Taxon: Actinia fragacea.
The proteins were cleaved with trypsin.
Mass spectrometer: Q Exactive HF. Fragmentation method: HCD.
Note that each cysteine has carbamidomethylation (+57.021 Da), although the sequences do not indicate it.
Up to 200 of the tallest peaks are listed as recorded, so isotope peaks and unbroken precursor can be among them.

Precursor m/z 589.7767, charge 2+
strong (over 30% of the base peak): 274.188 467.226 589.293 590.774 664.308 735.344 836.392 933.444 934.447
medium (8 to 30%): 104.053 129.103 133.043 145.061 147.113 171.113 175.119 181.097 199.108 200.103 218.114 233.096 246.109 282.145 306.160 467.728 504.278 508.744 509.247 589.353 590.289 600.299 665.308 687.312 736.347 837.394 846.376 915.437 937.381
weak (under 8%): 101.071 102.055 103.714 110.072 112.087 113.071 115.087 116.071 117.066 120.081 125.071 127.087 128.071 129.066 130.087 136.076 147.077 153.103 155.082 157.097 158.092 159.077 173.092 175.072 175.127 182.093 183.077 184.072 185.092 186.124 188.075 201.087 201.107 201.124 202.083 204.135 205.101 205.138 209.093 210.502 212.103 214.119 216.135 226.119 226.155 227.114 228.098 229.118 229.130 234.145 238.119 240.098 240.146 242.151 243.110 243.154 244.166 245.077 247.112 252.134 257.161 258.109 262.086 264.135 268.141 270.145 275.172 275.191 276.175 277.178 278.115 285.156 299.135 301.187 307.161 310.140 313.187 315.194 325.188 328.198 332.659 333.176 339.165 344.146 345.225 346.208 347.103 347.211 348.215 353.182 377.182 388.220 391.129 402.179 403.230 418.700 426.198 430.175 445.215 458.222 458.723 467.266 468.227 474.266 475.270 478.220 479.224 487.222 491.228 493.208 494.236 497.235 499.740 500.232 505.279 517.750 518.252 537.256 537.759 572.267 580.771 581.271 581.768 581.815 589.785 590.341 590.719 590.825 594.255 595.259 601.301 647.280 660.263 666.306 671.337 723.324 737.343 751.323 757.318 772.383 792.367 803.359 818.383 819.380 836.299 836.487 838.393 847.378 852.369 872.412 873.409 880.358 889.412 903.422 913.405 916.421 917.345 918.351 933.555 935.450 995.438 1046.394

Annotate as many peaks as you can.
933.444  y8
467.226  y8++
735.344  y6
836.392  y7
664.308  y5
934.447  y8 13C
274.188  y2
175.119  y1
467.728  y8++ 13C
837.394  y7 13C
171.113  internal TP-CO
508.744  y9-H2O++
199.108  internal TP
736.347  y6 13C
504.278  y4
246.109  b3
181.097  internal TP-H2O
145.061  b2
665.308  y5 13C
509.247  y9-H2O++ 13C
218.114  a3
915.437  y8-H2O
133.043  immonium C(cam)
818.383  y7-H2O
252.134  internal PTA-H2O
935.450  y8 13C2
403.230  y3
228.098  b3-H2O
158.092  y1-NH3
112.087  immonium R-NH3
159.077  internal GT
102.055  immonium E
916.421  y8-NH3
257.161  y2-NH3
458.222  y8-H2O++
468.227  y8++ 13C2
517.750  y9++
537.256  y10-H2O++
838.393  y7 13C2
275.191  y2 13C
117.066  a2
201.124  internal EV-CO
666.306  y5 13C2
270.145  internal PTA
660.263  internal PTACTE
647.280  y5-NH3
505.279  y4 13C
247.112  b3 13C
262.086  internal CT
426.198  b5-H2O
580.771  precursor-H2O++
418.700  y7++
229.118  internal EV
819.380  y7-H2O 13C
332.659  y5++
581.768  precursor-H2O++ 13C2
173.092  internal TA
155.082  internal TA-H2O
430.175  internal PTAC
458.723  y8-H2O++ 13C
581.271  precursor-H2O++ 13C
537.759  y10-H2O++ 13C
391.129  internal CTE
518.252  y9++ 13C
497.235  b6-H2O

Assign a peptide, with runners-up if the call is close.
SGTPTACTEVR
Match confidence: secure, 99%

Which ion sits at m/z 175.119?
m/z 175.119 is identified as y1, representing the last residue (R), charge 1+.

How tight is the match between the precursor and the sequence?
Compared with the calculated m/z (589.7771), the error amounts to -0.8 ppm.